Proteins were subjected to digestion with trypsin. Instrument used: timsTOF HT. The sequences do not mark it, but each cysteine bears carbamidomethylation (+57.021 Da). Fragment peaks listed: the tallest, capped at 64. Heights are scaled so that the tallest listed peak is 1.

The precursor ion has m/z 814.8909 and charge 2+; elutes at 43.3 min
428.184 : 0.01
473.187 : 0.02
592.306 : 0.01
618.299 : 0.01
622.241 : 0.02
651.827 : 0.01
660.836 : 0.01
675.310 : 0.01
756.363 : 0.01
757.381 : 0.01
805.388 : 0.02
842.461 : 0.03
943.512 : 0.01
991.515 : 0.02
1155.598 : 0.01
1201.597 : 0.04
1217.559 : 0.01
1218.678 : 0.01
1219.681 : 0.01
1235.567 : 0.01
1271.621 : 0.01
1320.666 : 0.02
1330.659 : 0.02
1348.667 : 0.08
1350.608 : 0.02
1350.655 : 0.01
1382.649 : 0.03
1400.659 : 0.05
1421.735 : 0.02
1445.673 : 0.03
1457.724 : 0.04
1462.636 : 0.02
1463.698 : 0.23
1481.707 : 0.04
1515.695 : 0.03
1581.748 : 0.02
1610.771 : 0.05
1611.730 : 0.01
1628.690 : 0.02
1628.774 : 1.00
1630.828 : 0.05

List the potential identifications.
LDEDKKLTEEFDF (high, 99%)

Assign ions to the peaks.
428.184 is y3 | 473.187 is b4 | 592.306 is b10-H2O(2+) | 842.461 is b7 | 943.512 is b8 | 1201.597 is b10 | 1271.621 is y10 | 1320.666 is a11 | 1330.659 is b11-H2O | 1348.667 is b11 | 1382.649 is y11-H2O | 1400.659 is y11 | 1445.673 is b12-H2O | 1463.698 is b12 | 1515.695 is y12 | 1628.774 is precursor

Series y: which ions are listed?
y3, y10, y11 and y12.

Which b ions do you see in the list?
b4, b7, b8, b10, b11 and b12.